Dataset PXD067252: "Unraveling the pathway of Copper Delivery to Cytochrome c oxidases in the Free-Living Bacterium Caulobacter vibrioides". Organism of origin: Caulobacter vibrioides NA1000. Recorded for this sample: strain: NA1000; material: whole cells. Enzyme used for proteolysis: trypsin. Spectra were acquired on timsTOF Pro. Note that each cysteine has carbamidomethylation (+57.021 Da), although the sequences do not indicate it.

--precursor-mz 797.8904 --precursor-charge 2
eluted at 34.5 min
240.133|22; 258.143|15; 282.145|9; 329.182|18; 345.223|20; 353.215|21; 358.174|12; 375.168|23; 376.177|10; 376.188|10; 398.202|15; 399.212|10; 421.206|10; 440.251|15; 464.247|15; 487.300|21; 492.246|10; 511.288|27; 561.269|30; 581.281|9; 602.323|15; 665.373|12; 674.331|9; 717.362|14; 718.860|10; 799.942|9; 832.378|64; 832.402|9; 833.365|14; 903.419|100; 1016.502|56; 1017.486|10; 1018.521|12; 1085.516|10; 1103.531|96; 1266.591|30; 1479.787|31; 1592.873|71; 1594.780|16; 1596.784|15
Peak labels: 240.13 is b_3-H2O, 258.14 is b_3, 329.18 is b_4, 345.22 is y_3, 421.21 is SVAY internal, 464.25 is a_5, 487.30 is y_5, 492.25 is b_5, 561.27 is b_6-H2O, 602.32 is y_6, 717.36 is y_7, 718.86 is y_14 2+, 832.38 is y_8, 903.42 is y_9, 1016.50 is y_10, 1085.52 is y_11-H2O, 1103.53 is y_11, 1266.59 is y_12, 1594.78 is prec
Matches: {"ASVAYSLADDDAALGR": "99%"}
Modifications: none
Calculated monoisotopic mass: 1593.7635 Da
Precursor mass error: +1.7 ppm
Intensity explained: 62%
Cleavages seen: 11 of 15
Taxon: Caulobacter vibrioides
Measured neutral mass: 1593.766 Da
Residues the ladder does not order: A1-S2, L14-R16